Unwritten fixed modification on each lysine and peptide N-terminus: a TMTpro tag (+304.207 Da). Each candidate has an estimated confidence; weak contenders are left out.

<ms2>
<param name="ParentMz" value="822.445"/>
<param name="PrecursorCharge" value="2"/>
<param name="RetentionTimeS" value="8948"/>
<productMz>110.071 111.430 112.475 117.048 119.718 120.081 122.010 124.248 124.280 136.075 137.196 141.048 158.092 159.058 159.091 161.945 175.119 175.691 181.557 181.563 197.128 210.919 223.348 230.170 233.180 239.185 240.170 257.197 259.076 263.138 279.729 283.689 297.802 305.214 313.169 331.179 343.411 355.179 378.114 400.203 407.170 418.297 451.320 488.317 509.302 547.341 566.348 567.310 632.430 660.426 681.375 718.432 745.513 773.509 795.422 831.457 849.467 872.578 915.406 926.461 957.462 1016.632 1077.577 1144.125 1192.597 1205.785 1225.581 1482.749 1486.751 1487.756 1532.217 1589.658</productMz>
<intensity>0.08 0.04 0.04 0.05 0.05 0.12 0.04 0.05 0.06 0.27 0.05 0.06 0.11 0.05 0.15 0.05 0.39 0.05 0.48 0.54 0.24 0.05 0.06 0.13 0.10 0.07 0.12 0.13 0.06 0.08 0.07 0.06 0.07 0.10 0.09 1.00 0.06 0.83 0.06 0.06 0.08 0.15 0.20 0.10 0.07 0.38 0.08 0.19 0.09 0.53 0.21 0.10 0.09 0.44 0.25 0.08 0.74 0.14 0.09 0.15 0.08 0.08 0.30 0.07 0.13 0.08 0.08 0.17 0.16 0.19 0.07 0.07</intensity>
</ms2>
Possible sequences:
- FDIDMMVSLLR - secure
Theoretical neutral mass: 1642.8747 Da | Bond coverage: 6 of 10 | From protein: Mitochondrial assembly of ribosomal large subunit protein 1 (MALSU1, Q96EH3) | Location: 92-102 | Protein's organism: Homo sapiens | Measured neutral mass: 1642.875 Da
Ions assigned: y7 = 849.467, y1 = 175.119, y9 = 1077.577, b4 = 795.422, b2 = 567.310, b5 = 926.461, y10 = 1192.597, immonium F = 120.081, y1-NH3 = 158.092, y4 = 488.317, y6 = 718.432, tag ion = 305.214, b8-H2O = 1225.581, y7-H2O = 831.457, int DMM = 378.114

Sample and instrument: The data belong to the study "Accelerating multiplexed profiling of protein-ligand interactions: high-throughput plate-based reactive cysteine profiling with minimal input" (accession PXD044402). Species of origin: Homo sapiens. Recorded for this sample: strain: HEK293T; material: cell lysate; extract: DBIA-labelled cysteine peptides, streptavidin enrichment. Digested with trypsin. Instrument used: Orbitrap Eclipse. Fragmentation used: HCD.